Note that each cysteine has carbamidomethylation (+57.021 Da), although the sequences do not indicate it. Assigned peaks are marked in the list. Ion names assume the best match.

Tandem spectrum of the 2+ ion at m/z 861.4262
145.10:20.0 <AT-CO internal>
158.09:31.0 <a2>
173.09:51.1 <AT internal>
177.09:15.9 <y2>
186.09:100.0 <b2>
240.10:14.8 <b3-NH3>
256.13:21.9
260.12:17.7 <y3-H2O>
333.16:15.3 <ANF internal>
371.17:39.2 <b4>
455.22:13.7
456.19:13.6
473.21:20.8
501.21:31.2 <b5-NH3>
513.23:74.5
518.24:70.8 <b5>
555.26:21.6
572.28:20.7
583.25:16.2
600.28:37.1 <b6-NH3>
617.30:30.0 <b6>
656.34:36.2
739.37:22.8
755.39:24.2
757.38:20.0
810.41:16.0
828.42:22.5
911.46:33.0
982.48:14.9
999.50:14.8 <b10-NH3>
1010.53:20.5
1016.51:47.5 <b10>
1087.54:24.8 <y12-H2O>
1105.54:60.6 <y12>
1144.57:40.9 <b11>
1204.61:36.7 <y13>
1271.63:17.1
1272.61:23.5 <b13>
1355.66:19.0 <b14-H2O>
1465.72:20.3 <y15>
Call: NAANFVGDKVQGATATAS
Certainty: 99%
Modified residues: none
Share of listed intensity explained: 64%
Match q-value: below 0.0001
Protein match: Glucose-repressible protein (SMACR_02601, A0A8S9A659)
Species: Sordaria macrospora
Residues whose order the peaks leave open: N1-A2, G7-V10, G12-A13, T14-T16, A17-S18

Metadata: Taxonomy: Sordaria macrospora. Recorded for this sample: strain: R19027 (wild type); genotype: wild type; genome: PRJNA391581; material: mycelium; time: 7 days; medium: BMM liquid medium; method: trypsin digestion, pH 8. The proteins were cleaved with trypsin.